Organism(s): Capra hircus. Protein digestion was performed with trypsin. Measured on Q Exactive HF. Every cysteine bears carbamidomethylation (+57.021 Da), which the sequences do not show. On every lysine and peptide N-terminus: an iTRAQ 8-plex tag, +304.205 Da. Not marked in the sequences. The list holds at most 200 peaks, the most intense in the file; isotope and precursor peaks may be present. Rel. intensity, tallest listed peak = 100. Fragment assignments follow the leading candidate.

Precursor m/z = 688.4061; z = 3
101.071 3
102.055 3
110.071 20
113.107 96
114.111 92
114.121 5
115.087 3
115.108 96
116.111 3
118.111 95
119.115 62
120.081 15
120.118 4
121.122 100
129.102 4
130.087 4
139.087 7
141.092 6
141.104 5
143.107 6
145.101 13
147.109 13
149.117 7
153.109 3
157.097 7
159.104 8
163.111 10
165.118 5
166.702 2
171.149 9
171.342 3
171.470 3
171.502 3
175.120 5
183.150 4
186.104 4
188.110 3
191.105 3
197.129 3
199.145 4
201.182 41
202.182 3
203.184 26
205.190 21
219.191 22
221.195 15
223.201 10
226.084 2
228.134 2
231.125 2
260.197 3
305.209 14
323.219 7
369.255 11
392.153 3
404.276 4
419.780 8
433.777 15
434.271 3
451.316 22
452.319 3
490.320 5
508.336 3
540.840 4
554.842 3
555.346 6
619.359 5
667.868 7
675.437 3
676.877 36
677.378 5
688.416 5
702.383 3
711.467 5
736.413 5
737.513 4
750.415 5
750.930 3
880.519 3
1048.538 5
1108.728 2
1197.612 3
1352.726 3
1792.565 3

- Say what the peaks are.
  451.32 y1 +K
711.47 y3 +FI
737.51 b1 +K
369.26 b1²⁺
433.78 b2²⁺ +E
490.32 b3²⁺ +L
554.84 b4²⁺ +E
619.36 b5²⁺ +E
1352.73 b6 +D
676.88 b6²⁺
750.42 b7²⁺ +F
667.87 b6-H2O²⁺
102.06 E immonium
305.21 tag ion
113.11 tag reporter
114.11 tag reporter
114.12 tag reporter
115.11 tag reporter
116.11 tag reporter
118.11 tag reporter
119.12 tag reporter
120.12 tag reporter
121.12 tag reporter
452.32 y1 isotope
677.38 b6²⁺ isotope

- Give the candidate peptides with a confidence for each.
  KELEEDFIK (firm)

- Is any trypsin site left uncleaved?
  Missed cleavage count: 1; located after K1.

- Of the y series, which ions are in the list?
  y1 and y3.

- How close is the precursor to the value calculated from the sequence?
  From the calculated m/z, 688.4099, an error of -5.5 ppm follows.

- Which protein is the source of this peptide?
  Coactosin-like protein (A0A8C2XV70), residues 287 to 295; it is shared, with other genes numbering 1.